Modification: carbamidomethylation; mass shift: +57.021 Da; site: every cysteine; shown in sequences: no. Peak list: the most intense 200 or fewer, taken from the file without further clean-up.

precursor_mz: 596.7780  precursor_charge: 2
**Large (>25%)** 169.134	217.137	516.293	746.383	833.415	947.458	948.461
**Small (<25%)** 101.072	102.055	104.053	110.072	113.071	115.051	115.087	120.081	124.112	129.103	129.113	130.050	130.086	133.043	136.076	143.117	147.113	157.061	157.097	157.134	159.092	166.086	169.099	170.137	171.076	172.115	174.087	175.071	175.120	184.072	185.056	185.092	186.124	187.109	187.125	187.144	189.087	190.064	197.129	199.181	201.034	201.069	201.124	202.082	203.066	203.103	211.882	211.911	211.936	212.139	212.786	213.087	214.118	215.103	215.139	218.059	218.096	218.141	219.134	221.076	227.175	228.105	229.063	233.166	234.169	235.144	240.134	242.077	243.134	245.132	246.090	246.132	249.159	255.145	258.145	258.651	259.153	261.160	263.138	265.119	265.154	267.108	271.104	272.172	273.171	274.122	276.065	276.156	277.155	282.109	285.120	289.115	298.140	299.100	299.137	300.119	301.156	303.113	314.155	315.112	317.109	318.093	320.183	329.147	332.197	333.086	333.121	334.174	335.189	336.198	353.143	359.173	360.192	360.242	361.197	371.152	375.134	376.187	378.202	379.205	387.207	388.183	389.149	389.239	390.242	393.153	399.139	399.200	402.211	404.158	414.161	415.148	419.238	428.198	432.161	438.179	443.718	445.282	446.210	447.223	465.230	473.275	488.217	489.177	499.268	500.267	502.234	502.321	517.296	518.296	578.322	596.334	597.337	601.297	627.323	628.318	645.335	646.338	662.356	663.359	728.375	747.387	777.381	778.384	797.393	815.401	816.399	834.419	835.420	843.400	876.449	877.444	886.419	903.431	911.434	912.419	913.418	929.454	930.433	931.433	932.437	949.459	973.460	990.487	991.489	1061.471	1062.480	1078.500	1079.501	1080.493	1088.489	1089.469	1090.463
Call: DSNVDCIIEK
Confidence: 0.90
Chemical formula: C48H81N13O20S
Monoisotopic mass: 1191.5442 Da
Intensity explained: 12%
Backbone bonds with an ion: 8 of 9
Protein: C-1-tetrahydrofolate synthase, mitochondrial (MIS1, P09440)
Neutral mass: 1191.541 Da
Residues the ladder does not order: D1-S2
Ions assigned: 102.055 immonium E; 129.103 y(1)-H2O; 130.086 y(1)-NH3; 133.043 immonium C(cam); 147.113 y(1); 175.071 a(2); 185.056 b(2)-H2O; 203.066 b(2); 258.145 y(2)-H2O; 276.156 y(2); 289.115 a(3); 299.100 b(3)-H2O; 317.109 b(3); 389.239 y(3); 390.242 y(3) isotope; 502.321 y(4); 662.356 y(5); 663.359 y(5) isotope; 777.381 y(6); 778.384 y(6) isotope; 876.449 y(7); 973.460 y(8)-NH3; 990.487 y(8); 991.489 y(8) isotope
Apparently also in the isolation window: LMNSTEPFPR/2 at m/z 596.30, with 175.120 y(1); 245.132 b(2); 272.172 y(2); 359.173 b(3); 419.238 y(3); 516.293 y(4); 645.335 y(5); 746.383 y(6); 833.415 y(7); 947.458 y(8); 1078.500 y(9)

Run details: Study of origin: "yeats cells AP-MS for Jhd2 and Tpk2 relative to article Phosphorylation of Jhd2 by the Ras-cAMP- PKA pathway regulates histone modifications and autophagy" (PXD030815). Material from Saccharomyces cerevisiae was analysed. Protein digestion was performed with trypsin. Setup: Q Exactive HF, HCD.